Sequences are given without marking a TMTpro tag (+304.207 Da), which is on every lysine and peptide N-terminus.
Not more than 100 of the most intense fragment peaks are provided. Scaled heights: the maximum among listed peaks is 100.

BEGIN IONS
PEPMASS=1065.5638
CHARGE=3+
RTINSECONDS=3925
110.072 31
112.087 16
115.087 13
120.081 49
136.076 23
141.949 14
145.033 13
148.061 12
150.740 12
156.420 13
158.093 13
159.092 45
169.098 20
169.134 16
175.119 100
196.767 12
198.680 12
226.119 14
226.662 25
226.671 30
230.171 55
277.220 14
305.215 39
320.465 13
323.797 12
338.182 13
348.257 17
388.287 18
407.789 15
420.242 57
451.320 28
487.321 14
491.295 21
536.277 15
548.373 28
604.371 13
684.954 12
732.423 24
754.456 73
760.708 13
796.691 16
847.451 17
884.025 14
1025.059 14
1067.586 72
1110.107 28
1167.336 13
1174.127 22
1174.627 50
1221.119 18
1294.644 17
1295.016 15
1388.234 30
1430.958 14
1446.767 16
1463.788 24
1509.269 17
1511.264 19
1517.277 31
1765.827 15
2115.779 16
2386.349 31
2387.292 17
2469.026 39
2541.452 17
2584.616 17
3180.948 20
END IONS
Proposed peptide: DLAQDEAVWLERGPLEPSEPAVVAAAR with an M+1 precursor (30%); something else (70%)
Observed mass: 3193.670 Da (M+1 peak)
Matched peaks: [(175.119, "y1"), (754.456, "y8"), (1067.586, "y11"), (1463.788, "y15"), (1174.127, "y22^2+"), (420.242, "b1"), (732.423, "b4"), (847.451, "b5"), (158.093, "y1-NH3"), (1446.767, "y15-NH3"), (112.087, "Imm-R-NH3"), (159.092, "Imm-W"), (305.215, "cleaved tag"), (1174.627, "y22^2+ 13C")]

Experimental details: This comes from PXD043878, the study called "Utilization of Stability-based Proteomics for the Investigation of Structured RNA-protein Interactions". The sample material stems from Homo sapiens. Sample conditions: strain: LNCaP; material: nuclear lysate. Digestion protease: trypsin. Mass spectrometer Orbitrap Exploris 480, fragmentation HCD.